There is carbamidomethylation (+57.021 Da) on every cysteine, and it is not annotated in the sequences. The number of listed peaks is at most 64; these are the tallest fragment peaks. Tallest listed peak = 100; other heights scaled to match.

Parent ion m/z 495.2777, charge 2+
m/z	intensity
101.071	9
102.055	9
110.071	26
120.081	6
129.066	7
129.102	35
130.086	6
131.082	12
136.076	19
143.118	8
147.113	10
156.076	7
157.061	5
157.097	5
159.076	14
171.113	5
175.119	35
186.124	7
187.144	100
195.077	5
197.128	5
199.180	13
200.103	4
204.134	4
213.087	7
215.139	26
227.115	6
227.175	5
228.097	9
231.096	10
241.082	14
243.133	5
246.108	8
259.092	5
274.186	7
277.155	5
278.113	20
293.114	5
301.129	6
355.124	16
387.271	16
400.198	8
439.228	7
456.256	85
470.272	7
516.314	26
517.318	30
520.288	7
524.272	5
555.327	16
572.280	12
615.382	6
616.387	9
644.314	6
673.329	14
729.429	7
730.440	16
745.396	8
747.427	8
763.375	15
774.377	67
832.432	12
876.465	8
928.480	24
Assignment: ILAQCLSGK
Conf.: 0.90
Modifications: only the fixed ones
Monoisotopic mass: 988.5376 Da
Precursor mass error: +3.3 ppm
Bonds covered: 4 of 8
Measured neutral mass: 988.541 Da
Stretches of unproven order: A3-S7
Identified fragments: y1-H2O at 129.102, y7 at 763.375, a2 at 199.180, y1 at 147.113, Imm-Q at 101.071, y8 at 876.465, y2-H2O at 186.124, y1-NH3 at 130.086, b2 at 227.175, y2 at 204.134

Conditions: The protease used was trypsin. Fragmentation method: HCD.